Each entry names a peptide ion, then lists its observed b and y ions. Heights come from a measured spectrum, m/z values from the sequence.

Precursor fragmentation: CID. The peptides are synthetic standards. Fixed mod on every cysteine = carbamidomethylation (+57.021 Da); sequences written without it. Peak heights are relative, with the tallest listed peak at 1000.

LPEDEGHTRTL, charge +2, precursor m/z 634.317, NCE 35
| 211.144 | 20 | <b2>
| 233.150 | 10 | <y2>
| 340.187 | 20 | <b3>
| 389.251 | 60 | <y3>
| 389.672 | 30 | <b7²⁺>
| 407.214 | 20 | <y7²⁺>
| 455.214 | 130 | <b4>
| 464.728 | 30 | <y8²⁺>
| 490.298 | 130 | <y4>
| 518.246 | 100 | <b9²⁺>
| 529.249 | 90 | <y9²⁺>
| 568.770 | 170 | <b10²⁺>
| 577.775 | 1000 | <y10²⁺>
| 584.256 | 60 | <b5>
| 627.357 | 50 | <y5>
| 684.379 | 130 | <y6>
| 778.337 | 60 | <b7>
| 813.421 | 170 | <y7>
| 879.384 | 30 | <b8>
| 928.448 | 110 | <y8>
| 1057.491 | 80 | <y9>
| 1154.544 | 10 | <y10>

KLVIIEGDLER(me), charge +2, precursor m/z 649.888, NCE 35
| 189.135 | 20 | <y1>
| 242.186 | 50 | <b2>
| 318.177 | 20 | <y2>
| 341.255 | 140 | <b3>
| 423.222 | 10 | <y7²⁺>
| 431.261 | 220 | <y3>
| 454.339 | 290 | <b4>
| 479.764 | 20 | <y8²⁺>
| 546.288 | 70 | <y4>
| 567.423 | 320 | <b5>
| 585.840 | 40 | <y10²⁺>
| 603.310 | 560 | <y5>
| 696.465 | 220 | <b6>
| 732.352 | 750 | <y6>
| 753.487 | 30 | <b7>
| 845.436 | 1000 | <y7>
| 868.514 | 210 | <b8>
| 958.520 | 820 | <y8>
| 981.598 | 20 | <b9>
| 1057.589 | 760 | <y9>
| 1110.641 | 100 | <b10>
| 1170.673 | 360 | <y10>

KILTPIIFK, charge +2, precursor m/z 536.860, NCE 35
| 242.186 | 70 | <b2>
| 294.181 | 70 | <y2>
| 355.270 | 40 | <b3>
| 407.265 | 20 | <y3>
| 456.318 | 40 | <b4>
| 463.807 | 30 | <b8²⁺>
| 520.349 | 10 | <y4>
| 617.402 | 170 | <y5>
| 666.455 | 30 | <b6>
| 718.450 | 240 | <y6>
| 779.539 | 120 | <b7>
| 831.534 | 1000 | <y7>
| 926.607 | 100 | <b8>
| 944.618 | 780 | <y8>

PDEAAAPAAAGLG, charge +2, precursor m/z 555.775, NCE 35
| 189.123 | 86 | <y2>
| 213.087 | 114 | <b2>
| 246.145 | 57 | <y3>
| 317.182 | 143 | <y4>
| 342.130 | 171 | <b3>
| 388.219 | 114 | <y5>
| 413.167 | 286 | <b4>
| 459.256 | 86 | <y6>
| 484.204 | 800 | <b5>
| 627.346 | 800 | <y8>
| 652.294 | 57 | <b7>
| 698.383 | 171 | <y9>
| 723.331 | 143 | <b8>
| 769.420 | 57 | <y10>
| 794.368 | 171 | <b9>
| 865.405 | 143 | <b10>
| 898.463 | 86 | <y11>
| 922.427 | 1000 | <b11>

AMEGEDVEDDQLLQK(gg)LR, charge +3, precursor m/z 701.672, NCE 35
| 203.085 | 30 | <b2>
| 288.203 | 80 | <y2>
| 329.703 | 30 | <y4²⁺>
| 332.127 | 50 | <b3>
| 386.245 | 40 | <y5²⁺>
| 389.149 | 30 | <b4>
| 442.787 | 60 | <y6²⁺>
| 506.817 | 40 | <y7²⁺>
| 518.192 | 40 | <b5>
| 530.341 | 90 | <y3>
| 564.330 | 30 | <y8²⁺>
| 621.844 | 100 | <y9²⁺>
| 633.218 | 60 | <b6>
| 658.399 | 220 | <y4>
| 686.365 | 410 | <y10²⁺>
| 732.287 | 70 | <b7>
| 735.899 | 200 | <y11²⁺>
| 771.484 | 110 | <y5>
| 793.413 | 380 | <y12²⁺>
| 857.934 | 110 | <y13²⁺>
| 861.329 | 30 | <b8>
| 884.568 | 50 | <y6>
| 886.445 | 450 | <y14²⁺>
| 908.407 | 50 | <b15²⁺>
| 950.966 | 1000 | <y15²⁺>
| 964.949 | 40 | <b16²⁺>
| 976.356 | 20 | <b9>
| 1012.626 | 20 | <y7>
| 1016.486 | 20 | <y16²⁺>
| 1091.383 | 10 | <b10>
| 1127.653 | 10 | <y8>
| 1219.442 | 20 | <b11>
| 1242.680 | 10 | <y9>
| 1332.526 | 20 | <b12>
| 1371.723 | 10 | <y10>

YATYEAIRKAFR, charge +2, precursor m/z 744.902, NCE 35
| 235.108 | 60 | <b2>
| 322.187 | 150 | <y2>
| 336.155 | 150 | <b3>
| 393.224 | 200 | <y3>
| 395.756 | 30 | <y6²⁺>
| 431.275 | 830 | <y7²⁺>
| 495.796 | 90 | <y8²⁺>
| 499.219 | 110 | <b4>
| 521.319 | 950 | <y4>
| 548.793 | 70 | <b9²⁺>
| 577.327 | 240 | <y9²⁺>
| 584.311 | 210 | <b10²⁺>
| 628.261 | 610 | <b5>
| 657.846 | 140 | <b11²⁺>
| 663.370 | 270 | <y11²⁺>
| 677.421 | 160 | <y5>
| 699.298 | 300 | <b6>
| 790.505 | 50 | <y6>
| 812.383 | 60 | <b7>
| 861.542 | 190 | <y7>
| 968.484 | 490 | <b8>
| 990.584 | 90 | <y8>
| 1096.579 | 230 | <b9>
| 1153.648 | 20 | <y9>
| 1167.616 | 180 | <b10>
| 1254.695 | 10 | <y10>
| 1314.684 | 1000 | <b11>
| 1325.732 | 20 | <y11>

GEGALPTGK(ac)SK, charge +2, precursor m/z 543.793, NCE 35
| 187.071 | 30 | <b2>
| 234.145 | 20 | <y2>
| 244.093 | 60 | <b3>
| 315.130 | 80 | <b4>
| 330.190 | 20 | <y6²⁺>
| 386.732 | 20 | <y7²⁺>
| 428.214 | 320 | <b5>
| 450.761 | 50 | <y9²⁺>
| 461.272 | 30 | <y4>
| 525.267 | 10 | <b6>
| 562.320 | 20 | <y5>
| 659.372 | 1000 | <y6>
| 772.456 | 210 | <y7>
| 843.493 | 10 | <y8>
| 853.441 | 30 | <b9>
| 900.515 | 60 | <y9>
| 940.473 | 10 | <b10>

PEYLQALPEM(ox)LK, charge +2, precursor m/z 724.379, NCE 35
| 227.103 | 70 | <b2>
| 390.166 | 190 | <b3>
| 407.232 | 40 | <y3>
| 473.257 | 20 | <y8²⁺>
| 503.250 | 110 | <b4>
| 536.275 | 30 | <y4>
| 611.331 | 30 | <y10²⁺>
| 631.309 | 190 | <b5>
| 633.328 | 1000 | <y5>
| 675.852 | 30 | <y11²⁺>
| 702.346 | 280 | <b6>
| 746.412 | 300 | <y6>
| 815.430 | 390 | <b7>
| 817.449 | 380 | <y7>
| 912.483 | 20 | <b8>
| 945.507 | 250 | <y8>
| 1041.525 | 20 | <b9>
| 1058.591 | 130 | <y9>
| 1188.561 | 20 | <b10>
| 1221.655 | 140 | <y10>
| 1301.645 | 30 | <b11>

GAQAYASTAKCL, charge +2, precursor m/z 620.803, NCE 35
| 257.124 | 70 | <b3>
| 292.133 | 1000 | <y2>
| 328.162 | 120 | <b4>
| 420.228 | 370 | <y3>
| 457.226 | 30 | <y8²⁺>
| 475.241 | 250 | <b10²⁺>
| 491.265 | 440 | <y4>
| 492.745 | 30 | <y9²⁺>
| 555.256 | 980 | <b11²⁺>
| 556.774 | 390 | <y10²⁺>
| 562.262 | 500 | <b6>
| 592.312 | 580 | <y5>
| 649.294 | 160 | <b7>
| 679.344 | 470 | <y6>
| 750.381 | 520 | <y7>
| 821.379 | 970 | <b9>
| 913.445 | 240 | <y8>
| 949.474 | 1000 | <b10>
| 984.482 | 140 | <y9>
| 1109.504 | 200 | <b11>
| 1112.541 | 10 | <y10>